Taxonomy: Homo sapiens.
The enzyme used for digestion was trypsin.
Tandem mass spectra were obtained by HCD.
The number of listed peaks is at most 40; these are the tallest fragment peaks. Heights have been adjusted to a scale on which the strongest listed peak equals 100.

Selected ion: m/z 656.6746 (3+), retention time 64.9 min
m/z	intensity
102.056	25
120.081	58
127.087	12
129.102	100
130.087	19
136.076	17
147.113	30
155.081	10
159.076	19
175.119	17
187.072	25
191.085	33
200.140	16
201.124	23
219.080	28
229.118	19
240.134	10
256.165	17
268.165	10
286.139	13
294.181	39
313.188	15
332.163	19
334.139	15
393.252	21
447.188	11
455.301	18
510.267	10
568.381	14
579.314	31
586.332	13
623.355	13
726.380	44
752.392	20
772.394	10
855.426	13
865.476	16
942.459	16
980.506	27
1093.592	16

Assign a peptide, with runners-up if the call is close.
AKGVVIGTGENSEFGEVFK 0.99

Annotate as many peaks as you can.
147.11 y1 +K, 294.18 y2 +F, 393.25 y3 +V, 579.31 y5 +GE, 726.38 y6 +F, 855.43 y7 +E, 942.46 y8 +S, 200.14 b2 +AK, 455.30 b5 +GVV, 568.38 b6 +I, 129.10 y1-H2O, 130.09 y1-NH3, 240.13 b3-NH3, 120.08 b3-H2O^2, 256.17 internal GVV, 286.14 internal GEV, 334.14 internal EFG, 102.06 immonium E

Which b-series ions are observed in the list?
b2, b5 and b6.

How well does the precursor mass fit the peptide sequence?
Compared with the calculated m/z (656.6739), the error amounts to +1.0 ppm.